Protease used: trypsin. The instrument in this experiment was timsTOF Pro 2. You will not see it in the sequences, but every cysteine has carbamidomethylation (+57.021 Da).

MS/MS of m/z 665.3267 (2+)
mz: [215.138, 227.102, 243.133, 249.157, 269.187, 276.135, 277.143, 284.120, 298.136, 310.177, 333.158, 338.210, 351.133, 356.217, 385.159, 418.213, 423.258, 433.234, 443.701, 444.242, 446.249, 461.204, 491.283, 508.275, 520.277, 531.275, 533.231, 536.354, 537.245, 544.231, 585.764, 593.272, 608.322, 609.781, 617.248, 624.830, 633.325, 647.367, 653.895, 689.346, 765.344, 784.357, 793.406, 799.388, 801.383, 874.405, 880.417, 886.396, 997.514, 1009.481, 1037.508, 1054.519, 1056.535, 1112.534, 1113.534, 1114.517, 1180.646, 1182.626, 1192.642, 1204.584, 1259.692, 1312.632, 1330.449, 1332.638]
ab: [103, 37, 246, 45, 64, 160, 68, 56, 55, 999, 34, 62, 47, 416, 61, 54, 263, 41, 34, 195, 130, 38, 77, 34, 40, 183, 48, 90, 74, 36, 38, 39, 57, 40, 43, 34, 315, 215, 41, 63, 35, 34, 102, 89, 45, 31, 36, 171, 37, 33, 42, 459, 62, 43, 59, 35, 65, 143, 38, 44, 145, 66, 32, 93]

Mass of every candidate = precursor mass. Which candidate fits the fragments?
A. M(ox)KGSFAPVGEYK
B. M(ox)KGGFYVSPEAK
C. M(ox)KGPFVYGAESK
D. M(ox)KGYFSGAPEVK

Choose B, M(ox)KGGFYVSPEAK. The matched b and y ions number 6 for A, 11 for B, 5 for C and 5 for D.

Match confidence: 99%
Fragment assignments: 276.135 b2, 298.136 int(PEA), 333.158 b3, 444.242 y4, 531.275 y5, 537.245 b5, 633.325 parent-64(2+), 793.406 y7, 799.388 b7, 886.396 b8, 997.514 y9, 1037.508 y10-17, 1054.519 y10, 1182.626 y11